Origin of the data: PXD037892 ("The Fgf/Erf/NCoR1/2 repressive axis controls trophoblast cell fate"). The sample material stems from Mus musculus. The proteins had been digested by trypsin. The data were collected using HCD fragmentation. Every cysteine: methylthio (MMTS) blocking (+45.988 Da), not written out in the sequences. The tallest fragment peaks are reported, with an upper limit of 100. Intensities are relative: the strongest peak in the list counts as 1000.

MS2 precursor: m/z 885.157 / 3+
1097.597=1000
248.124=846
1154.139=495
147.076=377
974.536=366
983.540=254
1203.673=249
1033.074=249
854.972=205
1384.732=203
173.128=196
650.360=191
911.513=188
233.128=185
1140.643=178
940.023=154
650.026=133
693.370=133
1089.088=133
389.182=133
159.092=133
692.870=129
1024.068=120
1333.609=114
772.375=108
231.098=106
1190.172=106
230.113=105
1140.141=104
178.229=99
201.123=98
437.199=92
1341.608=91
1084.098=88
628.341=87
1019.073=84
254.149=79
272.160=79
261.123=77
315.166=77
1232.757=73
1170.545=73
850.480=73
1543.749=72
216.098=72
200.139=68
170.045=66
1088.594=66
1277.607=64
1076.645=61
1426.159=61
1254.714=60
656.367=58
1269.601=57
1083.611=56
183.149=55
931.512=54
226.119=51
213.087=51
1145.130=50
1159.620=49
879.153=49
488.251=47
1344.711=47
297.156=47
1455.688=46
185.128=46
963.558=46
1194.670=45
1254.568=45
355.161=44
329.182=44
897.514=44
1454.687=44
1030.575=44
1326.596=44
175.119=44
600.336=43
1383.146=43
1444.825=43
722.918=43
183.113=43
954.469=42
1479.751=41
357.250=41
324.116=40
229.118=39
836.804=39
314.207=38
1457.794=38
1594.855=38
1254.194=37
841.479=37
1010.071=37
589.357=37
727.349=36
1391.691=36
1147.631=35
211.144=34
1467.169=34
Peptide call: KTQLEHILLRPDTYIGSVELVTQ
Assignment confidence: 0.99
Modified residues: none | Chemical formula: C119H197N31O37 | Calculated monoisotopic mass: 2652.4487 Da | Intensity explained: 56% | Bonds covered: 15 of 22 | Source protein: DNA topoisomerase 2-alpha (Top2a, Q01320) | Position in protein: 36-58 | Observed mass: 2652.449 Da | Peptide ends: one end was not made by the enzyme | Order taken from the database: K1-E5, H6-I7, P11-D12, T13-Y14
Peak identities:
* 147.076 = y1
* 173.128 = int. VT-CO
* 183.113 = int. VT-H2O
* 201.123 = int. VT
* 213.087 = int. PD
* 229.118 = int. VE
* 230.113 = y2-H2O
* 231.098 = y2-NH3
* 248.124 = y2
* 314.207 = int. LVT
* 329.182 = y3-H2O
* 600.336 = b5
* 722.918 = b12++
* 850.480 = b7
* 854.972 = b14++
* 879.153 = precursor-H2O+++
* 911.513 = b15++
* 931.512 = b16-NH3++
* 940.023 = b16++
* 963.558 = b8
* 974.536 = b17-H2O++
* 983.540 = b17++
* 1024.068 = b18-H2O++
* 1033.074 = b18++
* 1076.645 = b9
* 1088.594 = b19-H2O++
* 1089.088 = b19-NH3++
* 1097.597 = b19++
* 1145.130 = b20-H2O++
* 1154.139 = b20++
* 1194.670 = b21-H2O++
* 1203.673 = b21++
* 1232.757 = b10
* 1254.194 = b22++
* 1444.825 = b12